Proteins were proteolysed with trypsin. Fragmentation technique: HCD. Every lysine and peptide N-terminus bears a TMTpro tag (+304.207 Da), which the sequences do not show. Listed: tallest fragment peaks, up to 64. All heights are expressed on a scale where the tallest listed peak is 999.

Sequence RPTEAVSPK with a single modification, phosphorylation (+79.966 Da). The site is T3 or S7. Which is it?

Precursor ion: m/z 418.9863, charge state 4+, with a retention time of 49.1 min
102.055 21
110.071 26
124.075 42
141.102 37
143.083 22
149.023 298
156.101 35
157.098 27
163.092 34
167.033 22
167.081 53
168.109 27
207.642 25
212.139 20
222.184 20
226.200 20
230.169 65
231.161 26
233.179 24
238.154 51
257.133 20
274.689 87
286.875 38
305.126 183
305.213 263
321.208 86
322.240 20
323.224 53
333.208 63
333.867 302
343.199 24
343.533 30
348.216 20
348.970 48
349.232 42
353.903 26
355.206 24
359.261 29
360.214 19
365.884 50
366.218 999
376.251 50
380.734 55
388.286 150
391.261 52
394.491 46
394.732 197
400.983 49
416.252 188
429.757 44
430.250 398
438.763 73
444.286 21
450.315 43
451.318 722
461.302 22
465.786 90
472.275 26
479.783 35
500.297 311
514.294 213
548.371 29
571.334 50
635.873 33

The modification must be on S7, not on T3, to fit b4²⁺ at 394.732, b5²⁺ at 430.250 and b6²⁺ at 479.783. Localized to S7: RPTEAVS[Phospho]PK.

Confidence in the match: 99%
Peak identities: 102.055 imm. E, 231.161 b1²⁺, 274.689 y2²⁺, 305.213 whole tag, 321.208 b3-H2O²⁺, 394.491 precursor-H3PO4⁴⁺, 394.732 b4²⁺, 430.250 b5²⁺, 451.318 y1, 479.783 b6²⁺, 514.294 b7-H3PO4²⁺, 548.371 y2